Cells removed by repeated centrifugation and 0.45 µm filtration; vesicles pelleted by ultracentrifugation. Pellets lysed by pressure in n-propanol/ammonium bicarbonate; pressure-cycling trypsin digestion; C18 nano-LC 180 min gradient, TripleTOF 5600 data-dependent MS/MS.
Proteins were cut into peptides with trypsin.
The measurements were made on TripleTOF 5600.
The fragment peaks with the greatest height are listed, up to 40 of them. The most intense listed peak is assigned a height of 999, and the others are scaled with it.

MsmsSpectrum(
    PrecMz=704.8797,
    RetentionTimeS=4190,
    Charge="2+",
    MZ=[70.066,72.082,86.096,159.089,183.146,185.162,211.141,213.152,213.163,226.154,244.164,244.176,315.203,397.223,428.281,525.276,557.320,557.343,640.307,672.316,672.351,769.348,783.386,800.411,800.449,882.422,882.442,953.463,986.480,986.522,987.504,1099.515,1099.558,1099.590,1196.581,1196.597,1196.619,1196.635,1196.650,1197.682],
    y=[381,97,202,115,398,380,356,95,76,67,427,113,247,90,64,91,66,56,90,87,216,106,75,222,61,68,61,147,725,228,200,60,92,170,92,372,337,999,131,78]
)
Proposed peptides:
1) VIPLWQDEIAPK, 99%
Modifications: none
Chemical formula: C67H105N15O18
Monoisotopic mass: 1407.7762 Da
Precursor error: -22.2 ppm
Backbone bonds with an ion: 9 of 11
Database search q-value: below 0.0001
Species: Limosilactobacillus reuteri
Matched peaks:
- 244.16: y2 +PK
- 315.20: y3 +A
- 428.28: y4 +I
- 557.32: y5 +E
- 672.35: y6 +D
- 800.41: y7 +Q
- 986.48: y8 +W
- 1099.59: y9 +L
- 1196.64: y10 +P
- 213.16: b2 +VI
- 226.15: y2-H2O
- 783.39: y7-NH3
- 185.16: a2
- 183.15: IP-CO internal
- 211.14: IP internal
- 397.22: PLW internal
- 525.28: PLWQ internal
- 640.31: PLWQD internal
- 769.35: PLWQDE internal
- 70.07: immonium P
- 72.08: immonium V
- 86.10: immonium L/I
- 159.09: immonium W